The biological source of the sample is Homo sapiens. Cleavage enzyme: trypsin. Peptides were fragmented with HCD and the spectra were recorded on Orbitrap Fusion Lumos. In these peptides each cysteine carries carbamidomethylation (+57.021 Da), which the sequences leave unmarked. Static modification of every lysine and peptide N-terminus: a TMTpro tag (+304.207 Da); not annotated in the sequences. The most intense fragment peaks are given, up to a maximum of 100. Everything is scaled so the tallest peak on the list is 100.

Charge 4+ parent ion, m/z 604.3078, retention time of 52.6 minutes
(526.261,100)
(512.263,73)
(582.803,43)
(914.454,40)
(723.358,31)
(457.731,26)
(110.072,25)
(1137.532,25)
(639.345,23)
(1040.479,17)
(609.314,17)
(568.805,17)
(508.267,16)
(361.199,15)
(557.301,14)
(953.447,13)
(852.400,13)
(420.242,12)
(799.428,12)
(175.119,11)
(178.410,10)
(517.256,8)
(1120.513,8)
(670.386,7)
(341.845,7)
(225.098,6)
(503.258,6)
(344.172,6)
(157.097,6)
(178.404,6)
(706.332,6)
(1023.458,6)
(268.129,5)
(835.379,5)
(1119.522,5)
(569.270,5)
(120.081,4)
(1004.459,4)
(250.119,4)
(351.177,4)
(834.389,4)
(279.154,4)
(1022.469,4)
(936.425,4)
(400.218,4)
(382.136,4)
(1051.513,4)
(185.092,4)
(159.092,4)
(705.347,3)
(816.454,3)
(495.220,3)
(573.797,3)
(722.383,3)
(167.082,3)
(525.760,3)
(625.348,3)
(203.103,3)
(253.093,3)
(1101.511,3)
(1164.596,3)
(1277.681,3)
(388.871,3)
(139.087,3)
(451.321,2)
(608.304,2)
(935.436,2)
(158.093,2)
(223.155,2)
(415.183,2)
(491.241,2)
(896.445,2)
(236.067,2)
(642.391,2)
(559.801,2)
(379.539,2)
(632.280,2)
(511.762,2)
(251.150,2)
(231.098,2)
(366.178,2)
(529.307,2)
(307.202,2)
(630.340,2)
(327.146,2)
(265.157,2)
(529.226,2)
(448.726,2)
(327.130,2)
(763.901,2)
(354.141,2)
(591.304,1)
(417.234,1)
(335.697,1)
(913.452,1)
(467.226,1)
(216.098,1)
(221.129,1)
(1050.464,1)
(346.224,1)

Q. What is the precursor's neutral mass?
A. Take the m/z, subtract 1.00728, multiply what remains by 4, and you get 2413.202 Da.

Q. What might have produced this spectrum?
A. DHIEDHLLPSTENTFWR
Chance of being right: 0.99

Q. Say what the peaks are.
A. 175.119 [y1 +R] | 361.199 [y2 +W] | 508.267 [y3 +F] | 609.314 [y4 +T] | 723.358 [y5 +N] | 852.400 [y6 +E] | 953.447 [y7 +T] | 1040.479 [y8 +S] | 1137.532 [y9 +P] | 569.270 [y9++] | 420.242 [b1 +D] | 557.301 [b2 +H] | 279.154 [b2++] | 670.386 [b3 +I] | 335.697 [b3++] | 799.428 [b4 +E] | 400.218 [b4++] | 914.454 [b5 +D] | 457.731 [b5++] | 1051.513 [b6 +H] | 526.261 [b6++] | 351.177 [b6+++] | 1164.596 [b7 +L] | 582.803 [b7++] | 388.871 [b7+++] | 1277.681 [b8 +L] | 639.345 [b8++] | 158.093 [y1-NH3] | 344.172 [y2-NH3] | 491.241 [y3-NH3] | 591.304 [y4-H2O] | 705.347 [y5-H2O] | 706.332 [y5-NH3] | 834.389 [y6-H2O] | 835.379 [y6-NH3] | 935.436 [y7-H2O] | 936.425 [y7-NH3] | 1022.469 [y8-H2O] | 1023.458 [y8-NH3] | 1119.522 [y9-H2O] | 1120.513 [y9-NH3] | 896.445 [b5-H2O] | 448.726 [b5-H2O++] | 517.256 [b6-H2O++] | 573.797 [b7-H2O++] | 630.340 [b8-H2O++] | 722.383 [b10-H2O++] | 529.307 [a2] | 642.391 [a3] | 157.097 [internal PS-CO] | 167.082 [internal PS-H2O] | 185.092 [internal PS] | 203.103 [internal TE-CO] | 216.098 [internal NT] | 223.155 [internal HI-CO] | 225.098 [internal DH-CO] | 231.098 [internal TE] | 251.150 [internal HI] | 253.093 [internal DH] | 366.178 [internal DHL] | 382.136 [internal EDH] | 415.183 [internal PSTE] | 495.220 [internal HIED] | 529.226 [internal PSTEN] | 110.072 [immonium H] | 120.081 [immonium F] | 159.092 [immonium W]

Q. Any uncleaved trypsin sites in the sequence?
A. No site was missed.

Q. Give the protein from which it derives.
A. C2 domain-containing protein 3 (C2CD3, Q4AC94), residues 374 to 390.